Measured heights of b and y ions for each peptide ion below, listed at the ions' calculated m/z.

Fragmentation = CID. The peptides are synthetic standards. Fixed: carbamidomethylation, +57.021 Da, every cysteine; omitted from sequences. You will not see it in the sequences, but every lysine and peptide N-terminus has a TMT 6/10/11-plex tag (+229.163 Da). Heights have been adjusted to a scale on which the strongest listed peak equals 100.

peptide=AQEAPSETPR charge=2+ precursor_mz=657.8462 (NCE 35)
272.172 10 y2
301.207 22 b1
373.219 51 y3
429.266 18 b2
502.262 13 y4
507.746 1 y9++
558.308 84 b3
589.294 5 y5
629.346 82 b4
686.347 32 y6
726.398 3 b5
757.384 64 y7
813.430 39 b6
886.427 17 y8
942.473 100 b7
1014.485 31 y9
1043.521 44 b8
1140.573 6 b9

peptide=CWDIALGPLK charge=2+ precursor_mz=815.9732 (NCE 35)
376.276 27 y1
390.201 12 b1
414.281 2 y6++
489.360 8 y2
576.280 6 b2
586.413 31 y3
643.434 74 y4
691.307 100 b3
756.518 32 y5
804.391 22 b4
827.555 28 y6
875.428 45 b5
940.639 59 y7
988.512 44 b6
1045.534 23 b7
1055.666 11 y8
1142.587 3 b8
1241.745 13 y9
1255.671 11 b9

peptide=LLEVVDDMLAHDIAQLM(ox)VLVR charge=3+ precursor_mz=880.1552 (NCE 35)
343.254 10 b1
387.271 20 y3
456.338 10 b2
486.340 20 y4
585.381 40 b3
633.375 20 y5
655.866 40 y11++
684.449 50 b4
691.385 20 y12++
746.459 20 y6
783.518 30 b5
790.913 90 b12++
813.447 40 y14++
847.455 60 b13++
882.974 10 b14++
898.545 60 b6
945.555 60 y8
947.003 50 b15++
1003.545 20 b16++
1013.572 100 b7
1027.542 10 y18++
1058.639 30 y9
1077.063 30 b17++
1092.064 10 y19++
1126.597 30 b18++
1144.612 30 b8
1148.606 20 y20++
1173.666 50 y10
1183.139 20 b19++
1232.673 20 b20++
1257.696 30 b9
1310.725 20 y11
1328.733 50 b10
1381.762 10 y12

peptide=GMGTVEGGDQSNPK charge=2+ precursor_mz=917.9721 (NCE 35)
287.192 3 b1
376.276 10 y1
418.232 7 b2
473.328 81 y2
475.254 6 b3
576.301 20 b4
587.371 11 y3
674.403 13 y4
675.370 25 b5
802.462 61 y5
804.412 53 b6
861.434 10 b7
974.510 7 y7
1031.532 47 y8
1033.482 100 b9
1160.574 22 y9
1161.541 19 b10
1248.573 10 b11
1259.643 10 y10
1360.691 4 y11
1362.616 61 b12
1417.712 10 y12
1459.668 2 b13
1548.753 4 y13

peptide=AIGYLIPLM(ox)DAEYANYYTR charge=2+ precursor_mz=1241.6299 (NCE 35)
414.291 7 b2
439.230 2 y3
471.313 10 b3
602.293 3 y4
633.275 3 y10++
634.376 35 b4
716.336 3 y5
747.460 70 b5
787.373 4 y6
860.544 100 b6
950.437 11 y7
957.597 4 b7
1034.988 4 y17++
1070.681 5 b8
1079.479 4 y8
1091.530 5 y18++
1150.516 36 y9
1217.717 1 b9
1265.543 4 y10
1332.744 11 b10
1403.781 2 b11
1412.579 2 y11
1525.663 3 y12
1532.823 3 b12
1622.716 81 y13
1695.886 2 b13
1735.800 10 y14
1766.924 2 b14
1848.884 5 y15
1880.967 1 b15

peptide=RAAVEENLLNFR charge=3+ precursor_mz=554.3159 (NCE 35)
175.119 7 y1
193.639 4 b1++
229.158 5 b2++
264.676 4 b3++
314.211 6 b4++
322.187 8 y2
378.732 49 b5++
386.271 2 b1
436.230 25 y3
443.253 31 b6++
453.246 2 y7++
457.308 1 b2
500.275 100 b7++
517.767 2 y8++
528.346 9 b3
549.314 60 y4
556.817 12 b8++
567.301 1 y9++
602.820 3 y10++
613.359 31 b9++
627.414 4 b4
638.338 1 y11++
662.398 28 y5
670.380 55 b10++
743.914 8 b11++
756.457 5 b5
776.441 24 y6
885.499 3 b6
905.484 13 y7
999.542 9 b7
1034.526 3 y8
1112.626 1 b8
1133.595 1 y9

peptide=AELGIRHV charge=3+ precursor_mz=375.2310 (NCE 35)
118.086 5 y1
255.145 5 y2
262.669 5 y4++
291.180 19 y5++
301.207 6 b1
347.722 51 y6++
411.246 22 y3
412.243 10 y7++
430.250 72 b2
435.274 51 b6++
503.803 100 b7++
524.330 12 y4
543.334 10 b3
581.352 26 y5
600.355 16 b4
713.440 1 b5
869.541 2 b6

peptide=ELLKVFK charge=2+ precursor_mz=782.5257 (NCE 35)
359.213 32 b1
376.276 31 y1
471.823 12 b4++
472.297 46 b2
490.339 10 y4++
521.357 14 b5++
523.344 50 y2
546.881 17 y5++
585.381 38 b3
594.891 21 b6++
603.423 100 y6++
622.413 54 y3
942.639 49 b4
979.670 53 y4
1041.707 44 b5
1092.755 33 y5
1188.776 52 b6
1205.839 32 y6